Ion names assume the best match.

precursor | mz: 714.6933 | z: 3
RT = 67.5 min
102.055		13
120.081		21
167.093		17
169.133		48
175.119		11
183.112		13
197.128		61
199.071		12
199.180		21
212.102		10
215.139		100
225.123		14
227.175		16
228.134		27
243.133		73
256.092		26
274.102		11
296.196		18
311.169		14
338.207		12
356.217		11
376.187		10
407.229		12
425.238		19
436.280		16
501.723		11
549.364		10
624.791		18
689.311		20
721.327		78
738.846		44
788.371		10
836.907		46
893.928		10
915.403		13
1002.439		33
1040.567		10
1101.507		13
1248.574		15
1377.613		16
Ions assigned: y1 +R 175.119; y6 721.327; y7 +H[Carbamidomethyl] 915.403; y8 +S 1002.439; y8^2 501.723; y9 +V 1101.507; y10 +F 1248.574; y10^2 624.791; y11 +E 1377.613; y11^2 689.311; y12^2 +V 738.846; y14^2 +PV 836.907; y15^2 +N 893.928; b2 +EL 243.133; b3 +L 356.217; b2-H2O 225.123; b3-H2O 338.207; a1 102.055; a2 215.139; int(PV-CO) 169.133; int(PV) 197.128; int(LL-CO) 199.180; int(NP) 212.102; int(LL) 227.175; int(LN) 228.134; int(PVV) 296.196; int(NPV) 311.169; int(VEF) 376.187; int(PVVE) 425.238; imm F 120.081
Putative IDs: {"ELLNPVVEFVSH[Carbamidomethyl]PSTTC[Carbamidomethyl]R": "fairly confident"}
Molecular formula: C93H148N26O30S
Error: +0.2 ppm
Bonds covered: 11 of 17
Source protein: DNA-dependent protein kinase catalytic subunit (PRKDC, P78527)
Precursor neutral mass: 2141.058 Da
Order not shown by the fragments: E1-L2, P5-V6, P13-C17

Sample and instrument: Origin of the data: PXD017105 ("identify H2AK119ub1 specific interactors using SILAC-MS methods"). Sample from Homo sapiens. Conditions of this sample: strain: HEK293T; material: nuclear extract pull-down; extract: mononucleosome pull-down, in-gel digest; bait: H2AK119ub1 mononucleosome and unmodified H2A mononucleosome mixed. The proteins were cleaved with trypsin. Fragmentation was carried out by HCD, with Q Exactive as the instrument.